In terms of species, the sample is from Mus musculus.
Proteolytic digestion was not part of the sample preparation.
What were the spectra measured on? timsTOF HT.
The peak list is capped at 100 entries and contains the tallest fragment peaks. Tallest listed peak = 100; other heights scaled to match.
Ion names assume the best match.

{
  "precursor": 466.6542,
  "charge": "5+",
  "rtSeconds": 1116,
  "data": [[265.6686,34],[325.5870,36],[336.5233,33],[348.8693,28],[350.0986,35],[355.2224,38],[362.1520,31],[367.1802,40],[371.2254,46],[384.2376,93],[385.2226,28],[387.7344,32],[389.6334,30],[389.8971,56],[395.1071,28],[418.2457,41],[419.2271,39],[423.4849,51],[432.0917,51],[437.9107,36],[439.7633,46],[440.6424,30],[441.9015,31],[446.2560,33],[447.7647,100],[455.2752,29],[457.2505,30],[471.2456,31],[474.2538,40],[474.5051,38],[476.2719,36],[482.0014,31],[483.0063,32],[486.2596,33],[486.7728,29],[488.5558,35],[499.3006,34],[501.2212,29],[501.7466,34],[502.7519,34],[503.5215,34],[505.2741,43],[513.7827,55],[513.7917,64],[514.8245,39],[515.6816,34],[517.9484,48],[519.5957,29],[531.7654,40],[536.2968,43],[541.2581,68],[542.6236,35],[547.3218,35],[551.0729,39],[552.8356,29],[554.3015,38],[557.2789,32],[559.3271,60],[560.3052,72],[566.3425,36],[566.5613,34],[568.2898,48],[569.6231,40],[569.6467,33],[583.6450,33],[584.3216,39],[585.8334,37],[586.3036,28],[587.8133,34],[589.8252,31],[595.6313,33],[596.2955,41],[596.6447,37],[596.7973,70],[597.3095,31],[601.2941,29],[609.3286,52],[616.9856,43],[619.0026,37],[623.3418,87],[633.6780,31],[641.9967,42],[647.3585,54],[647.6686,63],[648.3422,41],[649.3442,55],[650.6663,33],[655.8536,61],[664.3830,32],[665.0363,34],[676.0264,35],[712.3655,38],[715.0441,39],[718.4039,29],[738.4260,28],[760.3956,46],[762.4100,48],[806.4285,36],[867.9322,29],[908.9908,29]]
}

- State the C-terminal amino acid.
  The residue is glutamate (E).

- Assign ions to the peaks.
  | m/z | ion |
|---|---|
| 371.2254 | y3-H2O |
| 384.2376 | b3 |
| 447.7647 | b7++ |
| 476.2719 | y4 |
| 569.6467 | b14+++ |
| 589.8252 | b10-NH3++ |
| 596.2955 | y10++ |
| 616.9856 | y15+++ |
| 623.3418 | y5 |
| 647.6686 | b16+++ |
| 649.3442 | y16+++ |
| 655.8536 | b11++ |
| 760.3956 | y6 |

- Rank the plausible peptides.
  1) RLNPERKMIGDKMHFSLKE (firm)